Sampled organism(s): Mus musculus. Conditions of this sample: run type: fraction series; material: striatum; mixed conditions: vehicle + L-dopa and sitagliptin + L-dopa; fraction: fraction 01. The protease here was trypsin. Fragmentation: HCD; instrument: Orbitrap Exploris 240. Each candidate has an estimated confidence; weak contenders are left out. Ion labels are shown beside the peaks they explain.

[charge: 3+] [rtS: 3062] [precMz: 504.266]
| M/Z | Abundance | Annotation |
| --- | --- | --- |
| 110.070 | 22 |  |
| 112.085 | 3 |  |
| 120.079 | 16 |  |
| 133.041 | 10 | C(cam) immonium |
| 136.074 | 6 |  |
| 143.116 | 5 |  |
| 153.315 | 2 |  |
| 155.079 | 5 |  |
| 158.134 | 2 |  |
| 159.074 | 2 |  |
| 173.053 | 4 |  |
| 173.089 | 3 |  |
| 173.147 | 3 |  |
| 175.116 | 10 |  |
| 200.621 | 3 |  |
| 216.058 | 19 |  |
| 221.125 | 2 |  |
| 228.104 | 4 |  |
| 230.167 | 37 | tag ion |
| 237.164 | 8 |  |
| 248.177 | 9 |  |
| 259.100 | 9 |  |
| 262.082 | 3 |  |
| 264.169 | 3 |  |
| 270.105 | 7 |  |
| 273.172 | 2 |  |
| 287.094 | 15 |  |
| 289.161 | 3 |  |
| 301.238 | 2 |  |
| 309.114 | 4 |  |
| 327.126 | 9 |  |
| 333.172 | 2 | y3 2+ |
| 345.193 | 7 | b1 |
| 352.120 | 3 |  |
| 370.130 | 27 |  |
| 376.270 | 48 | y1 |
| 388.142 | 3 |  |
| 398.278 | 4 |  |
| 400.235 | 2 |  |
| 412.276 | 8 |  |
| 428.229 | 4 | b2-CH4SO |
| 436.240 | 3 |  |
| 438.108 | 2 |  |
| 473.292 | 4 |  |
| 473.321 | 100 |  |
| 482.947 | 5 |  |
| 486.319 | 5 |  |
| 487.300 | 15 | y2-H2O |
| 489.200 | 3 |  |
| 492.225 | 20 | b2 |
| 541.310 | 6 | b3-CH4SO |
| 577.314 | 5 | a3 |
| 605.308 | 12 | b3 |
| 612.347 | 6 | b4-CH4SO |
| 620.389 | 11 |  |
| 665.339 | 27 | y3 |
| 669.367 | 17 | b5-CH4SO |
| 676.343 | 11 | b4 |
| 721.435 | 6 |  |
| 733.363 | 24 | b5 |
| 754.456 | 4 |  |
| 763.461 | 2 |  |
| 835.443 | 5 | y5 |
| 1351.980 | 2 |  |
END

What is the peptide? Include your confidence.
[+229.1629]-DM[+15.9949]LAGIC[+57.0215]EK[+229.1629] (secure)

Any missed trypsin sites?
The peptide contains none.

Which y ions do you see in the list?
y1, y3 and y5.

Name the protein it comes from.
Regulator of G-protein signaling 14 (Rgs14, P97492), residues 327 to 335.